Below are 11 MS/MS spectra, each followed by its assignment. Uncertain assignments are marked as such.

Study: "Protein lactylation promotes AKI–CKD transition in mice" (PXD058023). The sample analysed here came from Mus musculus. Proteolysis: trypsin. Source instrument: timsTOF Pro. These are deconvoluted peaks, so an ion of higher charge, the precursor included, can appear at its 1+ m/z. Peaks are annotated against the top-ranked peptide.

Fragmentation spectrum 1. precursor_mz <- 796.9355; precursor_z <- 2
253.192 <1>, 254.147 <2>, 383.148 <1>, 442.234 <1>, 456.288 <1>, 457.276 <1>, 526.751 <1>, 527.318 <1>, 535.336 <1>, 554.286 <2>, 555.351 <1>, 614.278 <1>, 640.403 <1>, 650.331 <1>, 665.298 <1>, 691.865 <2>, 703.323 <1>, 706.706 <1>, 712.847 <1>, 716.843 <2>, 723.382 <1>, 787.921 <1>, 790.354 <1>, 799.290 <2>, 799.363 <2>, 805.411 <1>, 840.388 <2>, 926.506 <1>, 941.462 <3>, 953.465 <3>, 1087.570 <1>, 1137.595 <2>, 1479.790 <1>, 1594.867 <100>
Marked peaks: 703.323 y6; 840.388 y7; 953.465 y8; 1137.595 y10; 1479.790 y12; 456.288 b3; 527.318 b4; 640.403 b5; 787.921 precursor-H2O^2
Match: IK(hib)QAILHPDTNEK (low)

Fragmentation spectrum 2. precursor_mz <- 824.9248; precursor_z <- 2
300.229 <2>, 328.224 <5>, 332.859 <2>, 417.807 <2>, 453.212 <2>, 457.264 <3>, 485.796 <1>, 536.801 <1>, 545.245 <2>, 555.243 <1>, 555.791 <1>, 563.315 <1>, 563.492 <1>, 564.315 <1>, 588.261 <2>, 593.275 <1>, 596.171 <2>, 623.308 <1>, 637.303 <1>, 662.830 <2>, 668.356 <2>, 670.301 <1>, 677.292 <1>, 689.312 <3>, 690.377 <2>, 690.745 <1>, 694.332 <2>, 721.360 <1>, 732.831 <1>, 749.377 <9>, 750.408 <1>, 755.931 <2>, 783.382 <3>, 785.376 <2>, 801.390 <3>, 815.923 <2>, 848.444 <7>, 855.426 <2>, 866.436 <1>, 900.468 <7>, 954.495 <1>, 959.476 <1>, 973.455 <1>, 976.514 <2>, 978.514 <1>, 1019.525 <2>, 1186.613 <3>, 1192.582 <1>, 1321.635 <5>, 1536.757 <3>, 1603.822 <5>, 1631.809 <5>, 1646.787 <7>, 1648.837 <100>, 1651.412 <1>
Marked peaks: 563.315 y5; 749.377 y7; 848.444 y8; 976.514 y9; 1192.582 y11; 1321.635 y12; 328.224 b2; 457.264 b3; 801.390 b6; 900.468 b7; 959.476 y9-NH3; 783.382 b6-H2O; 954.495 b8-NH3; 300.229 a2; 815.923 precursor-H2O^2; 1648.837 precursor
Match: LK(hib)EDTQVADVTTSR (low)

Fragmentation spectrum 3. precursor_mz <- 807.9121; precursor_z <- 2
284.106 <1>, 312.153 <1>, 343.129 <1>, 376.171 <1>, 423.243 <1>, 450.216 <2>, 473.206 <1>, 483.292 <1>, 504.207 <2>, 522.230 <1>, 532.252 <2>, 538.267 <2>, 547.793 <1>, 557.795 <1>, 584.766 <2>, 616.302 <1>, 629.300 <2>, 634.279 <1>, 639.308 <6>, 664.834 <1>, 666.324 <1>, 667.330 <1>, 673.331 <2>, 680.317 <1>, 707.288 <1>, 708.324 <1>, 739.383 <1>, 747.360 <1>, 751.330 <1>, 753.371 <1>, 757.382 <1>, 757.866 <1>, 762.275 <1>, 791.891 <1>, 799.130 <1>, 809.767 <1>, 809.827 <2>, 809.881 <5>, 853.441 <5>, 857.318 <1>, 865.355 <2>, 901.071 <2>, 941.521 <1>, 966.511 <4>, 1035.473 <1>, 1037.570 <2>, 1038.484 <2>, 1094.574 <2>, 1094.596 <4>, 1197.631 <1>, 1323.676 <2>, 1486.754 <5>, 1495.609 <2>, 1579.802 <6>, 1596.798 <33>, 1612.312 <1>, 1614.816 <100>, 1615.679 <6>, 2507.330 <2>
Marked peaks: 423.243 y3; 538.267 y4; 639.308 y5; 853.441 y6; 966.511 y7; 1037.570 y8; 1094.574 y9; 547.793 y9^2; 1323.676 y12; 1486.754 y13; 504.207 b5-NH3; 1614.816 precursor
Match: QYAGTGALK(hib)TDFTR (low)

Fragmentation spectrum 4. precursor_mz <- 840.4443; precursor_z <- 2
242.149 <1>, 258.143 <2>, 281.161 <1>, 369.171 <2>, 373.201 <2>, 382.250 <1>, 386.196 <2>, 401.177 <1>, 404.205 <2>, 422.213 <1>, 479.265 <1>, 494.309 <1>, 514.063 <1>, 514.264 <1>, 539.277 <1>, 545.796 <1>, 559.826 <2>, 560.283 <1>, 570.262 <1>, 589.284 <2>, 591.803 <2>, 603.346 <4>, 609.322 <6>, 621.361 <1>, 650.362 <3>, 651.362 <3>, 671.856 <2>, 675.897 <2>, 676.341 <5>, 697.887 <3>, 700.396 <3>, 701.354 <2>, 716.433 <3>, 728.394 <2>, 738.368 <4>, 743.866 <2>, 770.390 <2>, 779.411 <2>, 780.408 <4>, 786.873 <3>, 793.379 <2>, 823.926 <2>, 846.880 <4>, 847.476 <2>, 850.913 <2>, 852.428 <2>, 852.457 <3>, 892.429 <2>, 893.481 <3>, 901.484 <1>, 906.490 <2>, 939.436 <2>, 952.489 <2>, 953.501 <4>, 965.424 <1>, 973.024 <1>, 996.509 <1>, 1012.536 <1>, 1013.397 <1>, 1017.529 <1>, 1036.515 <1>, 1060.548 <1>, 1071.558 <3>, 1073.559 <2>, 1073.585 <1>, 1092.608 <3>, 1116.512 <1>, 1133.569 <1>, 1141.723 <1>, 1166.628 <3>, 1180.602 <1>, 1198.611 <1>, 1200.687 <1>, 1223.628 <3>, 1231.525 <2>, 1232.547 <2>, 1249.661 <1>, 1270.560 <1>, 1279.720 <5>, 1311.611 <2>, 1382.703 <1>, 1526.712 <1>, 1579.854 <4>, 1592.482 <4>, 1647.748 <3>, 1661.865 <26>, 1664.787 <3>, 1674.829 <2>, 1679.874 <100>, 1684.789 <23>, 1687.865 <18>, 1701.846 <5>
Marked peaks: 609.322 y5; 738.368 y6; 952.489 y8; 1166.628 y9; 1279.720 y10; 401.177 b4; 514.264 b5; 728.394 b6; 1071.558 b9; 700.396 a6; 1679.874 precursor
Match: SQGQLK(hib)TLEDSFLK (low)

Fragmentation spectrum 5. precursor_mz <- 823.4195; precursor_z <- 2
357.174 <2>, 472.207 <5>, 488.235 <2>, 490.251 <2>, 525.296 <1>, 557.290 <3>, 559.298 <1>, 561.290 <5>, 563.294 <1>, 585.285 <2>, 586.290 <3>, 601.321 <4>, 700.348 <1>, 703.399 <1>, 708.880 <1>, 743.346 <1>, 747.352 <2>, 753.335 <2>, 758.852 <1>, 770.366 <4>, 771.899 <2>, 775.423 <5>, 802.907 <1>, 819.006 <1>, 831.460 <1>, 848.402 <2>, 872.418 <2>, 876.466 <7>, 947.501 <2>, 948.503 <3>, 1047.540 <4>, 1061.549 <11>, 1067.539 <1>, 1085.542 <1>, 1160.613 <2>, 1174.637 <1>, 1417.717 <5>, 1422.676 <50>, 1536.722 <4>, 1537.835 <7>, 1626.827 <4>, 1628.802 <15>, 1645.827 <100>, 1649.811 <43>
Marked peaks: 490.251 y4; 561.290 y5; 775.423 y6; 876.466 y7; 947.501 y8; 1061.549 y9; 1174.637 y10; 1417.717 y12; 357.174 b3; 472.207 b4; 585.285 b5; 770.366 b7; 1085.542 b9; 700.348 y12-H2O^2; 753.335 b7-NH3; 1067.539 b9-H2O; 557.290 a5; 1645.827 precursor
Match: LDQDINATK(hib)ADVEK (fairly high)
Modified residues: hydroxyisobutyrylation on K9
Calculated mass: 1644.8206 Da

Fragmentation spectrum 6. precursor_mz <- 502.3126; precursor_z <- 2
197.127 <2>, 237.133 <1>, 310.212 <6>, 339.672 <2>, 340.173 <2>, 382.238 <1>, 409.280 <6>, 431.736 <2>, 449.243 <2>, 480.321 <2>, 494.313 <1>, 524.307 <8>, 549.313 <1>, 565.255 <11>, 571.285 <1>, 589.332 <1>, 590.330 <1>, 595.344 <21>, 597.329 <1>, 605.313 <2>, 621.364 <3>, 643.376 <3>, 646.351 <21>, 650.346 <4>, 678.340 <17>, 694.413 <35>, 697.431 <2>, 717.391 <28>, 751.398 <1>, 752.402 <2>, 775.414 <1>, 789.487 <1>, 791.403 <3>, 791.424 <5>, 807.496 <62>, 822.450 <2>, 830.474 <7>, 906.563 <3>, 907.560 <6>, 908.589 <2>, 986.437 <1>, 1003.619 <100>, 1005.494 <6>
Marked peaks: 524.307 y3; 595.344 y4; 694.413 y5; 807.496 y6; 906.563 y7; 197.127 b2; 310.212 b3; 409.280 b4; 480.321 b5; 643.376 b6; 1003.619 precursor
Match: PVIVAYK(hib)K (medium); else PVIVAYKK(hib) (very low)
Same sequence; the site is what is uncertain.

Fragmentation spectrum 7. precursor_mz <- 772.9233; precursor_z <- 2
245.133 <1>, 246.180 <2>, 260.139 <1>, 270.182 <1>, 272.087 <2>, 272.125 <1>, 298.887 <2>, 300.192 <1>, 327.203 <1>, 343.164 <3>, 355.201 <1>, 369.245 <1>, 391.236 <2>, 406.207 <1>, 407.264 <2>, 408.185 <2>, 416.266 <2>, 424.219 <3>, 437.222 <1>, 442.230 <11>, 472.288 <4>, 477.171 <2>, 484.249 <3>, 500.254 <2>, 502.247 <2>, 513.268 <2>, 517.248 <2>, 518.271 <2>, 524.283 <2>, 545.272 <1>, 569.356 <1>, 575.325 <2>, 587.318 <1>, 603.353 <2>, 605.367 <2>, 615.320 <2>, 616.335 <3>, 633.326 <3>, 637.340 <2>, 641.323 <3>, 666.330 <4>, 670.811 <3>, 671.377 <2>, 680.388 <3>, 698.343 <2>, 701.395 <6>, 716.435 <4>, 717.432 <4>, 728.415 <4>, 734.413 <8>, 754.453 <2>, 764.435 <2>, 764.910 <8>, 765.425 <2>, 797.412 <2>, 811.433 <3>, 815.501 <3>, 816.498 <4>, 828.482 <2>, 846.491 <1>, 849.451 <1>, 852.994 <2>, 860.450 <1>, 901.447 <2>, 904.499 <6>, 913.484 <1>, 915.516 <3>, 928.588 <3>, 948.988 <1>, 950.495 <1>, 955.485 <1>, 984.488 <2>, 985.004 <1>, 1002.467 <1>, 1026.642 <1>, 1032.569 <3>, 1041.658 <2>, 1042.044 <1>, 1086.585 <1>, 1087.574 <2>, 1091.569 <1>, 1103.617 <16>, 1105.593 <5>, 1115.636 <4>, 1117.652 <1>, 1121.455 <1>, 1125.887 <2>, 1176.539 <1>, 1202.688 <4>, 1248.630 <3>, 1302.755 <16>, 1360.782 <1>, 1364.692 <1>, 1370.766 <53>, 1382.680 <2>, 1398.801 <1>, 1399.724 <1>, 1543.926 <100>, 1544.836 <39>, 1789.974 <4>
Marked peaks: 391.236 y3; 605.367 y4; 734.413 y5; 904.499 y7; 1032.569 y8; 1103.617 y9; 1202.688 y10; 1370.766 y12; 272.125 b3; 343.164 b4; 442.230 b5; 513.268 b6; 641.323 b7; 698.343 b8; 811.433 b9; 1086.585 y9-NH3; 424.219 b5-H2O; 1544.836 precursor; 355.201 internal SPAV; 524.283 internal PAVAQG
Match: SSPAVAQGLEK(hib)MLK (medium); else SSPAVAQGLEKMLK(hib) (very low)
Same sequence; the site is what is uncertain.

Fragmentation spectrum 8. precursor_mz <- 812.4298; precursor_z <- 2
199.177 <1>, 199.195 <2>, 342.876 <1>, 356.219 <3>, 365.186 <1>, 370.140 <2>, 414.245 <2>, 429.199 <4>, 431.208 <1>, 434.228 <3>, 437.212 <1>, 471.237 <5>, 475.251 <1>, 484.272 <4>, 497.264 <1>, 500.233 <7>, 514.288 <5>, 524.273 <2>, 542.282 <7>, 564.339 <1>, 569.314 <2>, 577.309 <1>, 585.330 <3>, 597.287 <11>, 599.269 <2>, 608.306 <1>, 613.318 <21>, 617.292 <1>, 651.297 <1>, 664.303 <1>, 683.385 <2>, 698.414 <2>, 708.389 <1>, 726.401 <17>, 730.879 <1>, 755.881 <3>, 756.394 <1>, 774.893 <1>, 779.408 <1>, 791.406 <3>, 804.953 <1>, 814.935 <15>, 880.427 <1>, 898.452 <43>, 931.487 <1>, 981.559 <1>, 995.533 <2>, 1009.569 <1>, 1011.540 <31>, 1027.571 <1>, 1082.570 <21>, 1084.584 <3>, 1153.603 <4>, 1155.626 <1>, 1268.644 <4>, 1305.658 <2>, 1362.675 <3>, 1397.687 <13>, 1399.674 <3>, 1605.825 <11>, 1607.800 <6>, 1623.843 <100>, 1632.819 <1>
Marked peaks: 434.228 y4; 597.287 y5; 898.452 y7; 1011.540 y8; 1082.570 y9; 1153.603 y10; 577.309 y10^2; 1268.644 y11; 1397.687 y12; 755.881 y13^2; 356.219 b3; 471.237 b4; 542.282 b5; 613.318 b6; 726.401 b7; 1027.571 b9; 514.288 b9^2; 1305.658 b11; 880.427 y7-H2O; 497.264 y8-H2O^2; 524.273 b5-H2O; 708.389 b7-H2O; 1009.569 b9-H2O; 199.177 a2; 698.414 a7; 1623.843 precursor; 429.199 internal LEDA
Match: LLEDAALSK(hib)YDATK (fairly high)
Modified residues: hydroxyisobutyrylation on K9
Calculated mass: 1622.8403 Da

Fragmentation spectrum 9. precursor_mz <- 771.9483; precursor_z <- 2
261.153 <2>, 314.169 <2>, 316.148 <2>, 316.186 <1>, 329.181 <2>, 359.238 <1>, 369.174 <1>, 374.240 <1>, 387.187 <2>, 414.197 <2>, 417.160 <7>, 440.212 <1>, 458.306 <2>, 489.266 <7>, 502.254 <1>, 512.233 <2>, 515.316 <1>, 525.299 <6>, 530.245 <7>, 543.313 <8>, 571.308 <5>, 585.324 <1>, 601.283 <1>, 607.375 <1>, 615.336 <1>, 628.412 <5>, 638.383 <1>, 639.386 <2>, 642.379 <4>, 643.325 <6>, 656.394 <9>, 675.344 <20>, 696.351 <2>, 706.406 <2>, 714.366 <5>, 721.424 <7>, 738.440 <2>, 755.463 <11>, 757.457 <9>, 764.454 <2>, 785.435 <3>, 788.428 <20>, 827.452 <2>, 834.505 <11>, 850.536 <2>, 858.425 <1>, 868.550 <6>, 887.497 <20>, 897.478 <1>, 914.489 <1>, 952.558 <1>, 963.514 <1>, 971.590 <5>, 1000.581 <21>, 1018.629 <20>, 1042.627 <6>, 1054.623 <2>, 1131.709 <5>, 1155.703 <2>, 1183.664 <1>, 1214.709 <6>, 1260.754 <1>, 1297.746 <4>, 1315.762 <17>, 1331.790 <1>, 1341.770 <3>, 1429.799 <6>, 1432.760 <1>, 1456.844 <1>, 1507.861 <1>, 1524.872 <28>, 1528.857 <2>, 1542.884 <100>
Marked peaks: 261.153 y2; 374.240 y3; 489.266 y4; 675.344 y5; 788.428 y6; 887.497 y7; 1000.581 y8; 1214.709 y9; 1315.762 y10; 1429.799 y11; 329.181 b3; 543.313 b4; 656.394 b5; 755.463 b6; 868.550 b7; 1054.623 b8; 585.324 b9^2; 1297.746 y10-H2O; 706.406 y11-H2O^2; 525.299 b4-H2O; 638.383 b5-H2O; 738.440 b6-NH3; 850.536 b7-H2O; 515.316 a4; 1542.884 precursor
Match: LNTK(hib)LVLWDINK (fairly high)
Modified residues: hydroxyisobutyrylation on K4
Calculated mass: 1541.8817 Da

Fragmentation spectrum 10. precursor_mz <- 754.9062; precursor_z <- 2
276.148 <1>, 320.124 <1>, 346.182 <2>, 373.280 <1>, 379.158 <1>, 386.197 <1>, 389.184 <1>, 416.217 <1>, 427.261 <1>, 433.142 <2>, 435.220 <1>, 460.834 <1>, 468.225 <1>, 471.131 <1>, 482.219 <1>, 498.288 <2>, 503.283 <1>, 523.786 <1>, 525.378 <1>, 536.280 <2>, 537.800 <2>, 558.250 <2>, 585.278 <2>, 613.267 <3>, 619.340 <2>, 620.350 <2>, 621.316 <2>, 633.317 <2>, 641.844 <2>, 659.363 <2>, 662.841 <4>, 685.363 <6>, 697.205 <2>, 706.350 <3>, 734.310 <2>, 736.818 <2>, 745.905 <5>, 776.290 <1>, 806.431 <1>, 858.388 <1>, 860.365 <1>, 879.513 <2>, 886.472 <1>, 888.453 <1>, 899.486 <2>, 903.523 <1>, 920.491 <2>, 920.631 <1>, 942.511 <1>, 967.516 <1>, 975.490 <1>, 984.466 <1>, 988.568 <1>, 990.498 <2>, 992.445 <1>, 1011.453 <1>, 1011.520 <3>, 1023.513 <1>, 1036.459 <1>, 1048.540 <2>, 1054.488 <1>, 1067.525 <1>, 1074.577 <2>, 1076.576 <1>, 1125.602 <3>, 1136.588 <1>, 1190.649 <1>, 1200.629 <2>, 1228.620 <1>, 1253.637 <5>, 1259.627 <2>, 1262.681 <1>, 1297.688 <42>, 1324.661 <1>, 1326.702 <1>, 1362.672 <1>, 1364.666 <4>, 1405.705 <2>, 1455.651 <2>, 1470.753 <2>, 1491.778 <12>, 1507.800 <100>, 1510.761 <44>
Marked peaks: nothing assigned
Match: not identified

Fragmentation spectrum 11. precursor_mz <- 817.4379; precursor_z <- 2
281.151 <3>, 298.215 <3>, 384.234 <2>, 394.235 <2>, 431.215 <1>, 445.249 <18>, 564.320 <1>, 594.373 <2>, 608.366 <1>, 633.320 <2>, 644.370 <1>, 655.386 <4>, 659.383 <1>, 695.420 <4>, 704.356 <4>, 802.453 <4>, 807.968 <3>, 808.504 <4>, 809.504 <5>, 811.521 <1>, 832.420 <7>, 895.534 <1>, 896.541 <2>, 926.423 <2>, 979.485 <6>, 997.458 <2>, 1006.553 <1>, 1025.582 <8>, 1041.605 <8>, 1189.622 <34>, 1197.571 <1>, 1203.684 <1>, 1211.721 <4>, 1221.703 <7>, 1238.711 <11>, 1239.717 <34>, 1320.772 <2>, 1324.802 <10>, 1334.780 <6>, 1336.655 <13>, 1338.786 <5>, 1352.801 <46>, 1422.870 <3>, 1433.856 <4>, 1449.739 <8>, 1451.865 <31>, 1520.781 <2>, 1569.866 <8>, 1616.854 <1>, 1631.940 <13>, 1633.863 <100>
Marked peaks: 633.320 y4; 704.356 y5; 832.420 y6; 979.485 y7; 1189.622 y9; 1336.655 y10; 1449.739 y11; 1520.781 y12; 298.215 b3; 445.249 b4; 655.386 b6; 802.453 b7; 1633.863 precursor
Match: IALM(ox)PLFQAEK(hib)DR (fairly high)
Modified residues: oxidation on M4 and hydroxyisobutyrylation on K11
Calculated mass: 1632.8545 Da